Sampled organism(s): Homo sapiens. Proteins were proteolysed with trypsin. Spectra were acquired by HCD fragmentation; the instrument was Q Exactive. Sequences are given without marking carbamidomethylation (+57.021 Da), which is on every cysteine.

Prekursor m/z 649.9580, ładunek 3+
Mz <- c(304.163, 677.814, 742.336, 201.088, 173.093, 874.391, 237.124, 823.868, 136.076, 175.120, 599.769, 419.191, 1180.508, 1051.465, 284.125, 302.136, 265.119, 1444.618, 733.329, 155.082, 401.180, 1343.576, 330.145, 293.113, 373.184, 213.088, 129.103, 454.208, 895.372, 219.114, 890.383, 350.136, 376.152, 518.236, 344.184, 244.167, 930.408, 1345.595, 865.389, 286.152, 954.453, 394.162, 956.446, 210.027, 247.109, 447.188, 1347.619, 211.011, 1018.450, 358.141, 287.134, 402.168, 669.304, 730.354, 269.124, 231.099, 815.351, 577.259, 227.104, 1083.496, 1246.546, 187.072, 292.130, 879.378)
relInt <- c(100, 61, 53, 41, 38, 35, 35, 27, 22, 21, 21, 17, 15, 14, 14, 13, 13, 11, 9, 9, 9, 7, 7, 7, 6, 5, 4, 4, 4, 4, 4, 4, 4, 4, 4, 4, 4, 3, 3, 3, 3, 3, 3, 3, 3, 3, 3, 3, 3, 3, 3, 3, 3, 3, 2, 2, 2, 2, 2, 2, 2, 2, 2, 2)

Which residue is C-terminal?
R, that is, arginine.

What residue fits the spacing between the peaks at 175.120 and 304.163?
Between the peaks lies a gap of 129.043, matching glutamate (E), for which the residue mass is 129.043.

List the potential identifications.
AETYEGVYQCTARN[Deamidated]ER, almost certain

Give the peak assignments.
304.163 -> y2; 677.814 -> y11 2+; 742.336 -> y12 2+; 201.088 -> b2; 173.093 -> a2; 874.391 -> y14 2+; 237.124 -> internal TY-CO; 823.868 -> y13 2+; 136.076 -> Imm-Y; 175.120 -> y1; 599.769 -> y9 2+; 419.191 -> y3; 284.125 -> b3-H2O; 302.136 -> b3; 265.119 -> internal TY; 733.329 -> y12-H2O 2+; 401.180 -> y3-H2O; 293.113 -> internal YE; 213.088 -> internal ET-H2O; 454.208 -> y7 2+; 890.383 -> y7-NH3; 350.136 -> internal YEG; 376.152 -> internal ETY-H2O; 518.236 -> y8 2+; 930.408 -> y15-NH3 2+; 865.389 -> y14-H2O 2+; 286.152 -> y2-H2O; 394.162 -> internal ETY; 247.109 -> internal TY-H2O; 447.188 -> b4-H2O; 287.134 -> y2-NH3; 669.304 -> y11-NH3 2+; 730.354 -> y6-NH3; 231.099 -> internal ET; 815.351 -> y13-NH3 2+; 187.072 -> internal EG; 292.130 -> internal YQ

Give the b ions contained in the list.
b2 and b3.

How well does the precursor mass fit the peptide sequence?
Computed m/z 649.9549, giving +4.8 ppm error.

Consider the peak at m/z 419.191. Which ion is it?
m/z 419.191 is identified as y3, representing the last 3 residues (NER), charge 1+.